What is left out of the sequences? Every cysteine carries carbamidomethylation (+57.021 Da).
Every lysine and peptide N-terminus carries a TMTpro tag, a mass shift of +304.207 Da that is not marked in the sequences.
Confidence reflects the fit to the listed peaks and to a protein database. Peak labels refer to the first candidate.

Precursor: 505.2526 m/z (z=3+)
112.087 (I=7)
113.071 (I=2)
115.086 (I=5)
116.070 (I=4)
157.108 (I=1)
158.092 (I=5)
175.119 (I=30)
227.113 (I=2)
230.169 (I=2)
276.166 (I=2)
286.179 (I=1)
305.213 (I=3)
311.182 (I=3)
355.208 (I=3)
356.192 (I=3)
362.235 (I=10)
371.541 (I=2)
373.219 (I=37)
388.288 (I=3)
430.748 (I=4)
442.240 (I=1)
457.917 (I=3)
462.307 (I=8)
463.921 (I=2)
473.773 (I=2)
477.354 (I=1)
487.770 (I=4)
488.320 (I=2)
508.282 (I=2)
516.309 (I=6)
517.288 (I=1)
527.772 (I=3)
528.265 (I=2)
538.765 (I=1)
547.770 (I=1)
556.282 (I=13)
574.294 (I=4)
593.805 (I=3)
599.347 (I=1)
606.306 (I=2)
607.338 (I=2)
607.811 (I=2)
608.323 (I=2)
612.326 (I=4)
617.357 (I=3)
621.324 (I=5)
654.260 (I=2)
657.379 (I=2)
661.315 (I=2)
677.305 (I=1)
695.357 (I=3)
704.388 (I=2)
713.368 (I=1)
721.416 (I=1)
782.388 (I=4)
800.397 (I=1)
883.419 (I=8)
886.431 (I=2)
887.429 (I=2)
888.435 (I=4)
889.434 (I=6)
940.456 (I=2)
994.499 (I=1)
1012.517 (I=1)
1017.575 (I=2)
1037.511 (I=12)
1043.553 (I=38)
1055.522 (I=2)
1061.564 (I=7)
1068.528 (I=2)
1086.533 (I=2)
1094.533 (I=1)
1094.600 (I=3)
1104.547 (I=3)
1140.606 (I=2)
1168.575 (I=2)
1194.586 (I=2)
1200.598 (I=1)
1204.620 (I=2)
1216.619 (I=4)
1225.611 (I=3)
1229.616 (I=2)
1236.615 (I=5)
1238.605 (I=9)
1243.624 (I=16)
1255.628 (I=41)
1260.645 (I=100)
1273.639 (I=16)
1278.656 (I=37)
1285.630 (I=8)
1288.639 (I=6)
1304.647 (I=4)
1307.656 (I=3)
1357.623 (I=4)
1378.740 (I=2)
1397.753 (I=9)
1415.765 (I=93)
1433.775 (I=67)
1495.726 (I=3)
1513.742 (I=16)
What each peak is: y1 +R = 175.119, y2 +T = 276.166, y3 +P = 373.219, y6 +GGS[Phospho] = 654.260, b1 +G = 362.235, b3 +PG = 516.309, b4 +T = 617.357, b5 +S = 704.388, b6 2+ +R = 430.748, b8 2+ +GG = 487.770, y1-H2O = 157.108, y1-NH3 = 158.092, y3-H2O = 355.208, y3-NH3 = 356.192, y4-H3PO4 = 442.240, y6-H3PO4 = 556.282, y11-H3PO4 2+ = 527.772, b4-H2O = 599.347, b9-H3PO4 = 1043.553, b10-H3PO4 = 1140.606, b11-H3PO4 2+ = 621.324, b11-H2O 2+ = 661.315, p = 1513.742, immonium R-NH3 = 112.087, tag ion = 305.213
Candidates, best first:
* GPGTSRGGS[Phospho]PTR [secure, 99%]
Elemental formula: C52[13C]7H102N19[15N]2O23P | Cleavages seen: 9 of 11 | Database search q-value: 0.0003 | Precursor neutral mass: 1512.736 Da | Order not fixed by the main ion series: P2-G3

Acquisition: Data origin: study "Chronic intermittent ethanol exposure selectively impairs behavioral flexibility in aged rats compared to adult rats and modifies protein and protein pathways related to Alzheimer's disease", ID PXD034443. The sample comes from Rattus norvegicus. The sample: material: hippocampus; time: aged (70 weeks old at start); extract: phosphopeptide enrichment; tmt mix: ethanol gavage and water gavage rats; fraction: 5. The digesting enzyme was trypsin. Data were collected on Q Exactive HF.